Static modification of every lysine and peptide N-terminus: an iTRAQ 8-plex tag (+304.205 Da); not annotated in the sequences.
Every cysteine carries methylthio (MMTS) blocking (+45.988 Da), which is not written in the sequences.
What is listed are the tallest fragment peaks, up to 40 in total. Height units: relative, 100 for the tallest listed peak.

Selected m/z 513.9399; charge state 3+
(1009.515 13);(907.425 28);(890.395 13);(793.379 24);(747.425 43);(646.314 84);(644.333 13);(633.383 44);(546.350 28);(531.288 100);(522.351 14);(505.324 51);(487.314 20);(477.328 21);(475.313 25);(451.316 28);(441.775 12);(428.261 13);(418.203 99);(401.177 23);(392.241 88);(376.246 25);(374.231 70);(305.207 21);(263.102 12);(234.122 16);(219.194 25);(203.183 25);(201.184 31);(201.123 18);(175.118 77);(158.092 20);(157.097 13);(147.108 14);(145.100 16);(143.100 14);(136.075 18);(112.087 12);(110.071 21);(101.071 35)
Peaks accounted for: 175.118 (y1+), 418.203 (y4+), 531.288 (y5+), 646.314 (y6+), 793.379 (y7+), 907.425 (y8+), 392.241 (b1+), 505.324 (b2+), 633.383 (b3+), 747.425 (b4+), 1009.515 (b6+), 158.092 (y1-NH3+), 401.177 (y4-NH3+), 890.395 (y8-NH3+), 487.314 (b2-H2O+), 477.328 (a2+), 263.102 (internal FD), 101.071 (imm Q), 112.087 (imm R-NH3)
Suggested sequence: SLQNFDIGGER (99%)
Modifications: only the fixed ones; Formula: C59[13C]7H106N19[15N]O22; Monoisotopic mass: 1538.7996 Da; Error: -1.1 ppm; Share of listed intensity explained: 64%; Cleavages seen: 8 of 10; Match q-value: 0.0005; Stretches of unproven order: G8-E10

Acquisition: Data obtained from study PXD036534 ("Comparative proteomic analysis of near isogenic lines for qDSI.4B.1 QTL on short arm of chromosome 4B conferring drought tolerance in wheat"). The sample was obtained from Triticum aestivum. Conditions of this sample: strain: near-isogenic line pair qDSI.4B.1-8; material: flag leaf; time: 7 days after anthesis; fraction: 8. The protease here was trypsin. Instrument for these spectra: Q Exactive HF.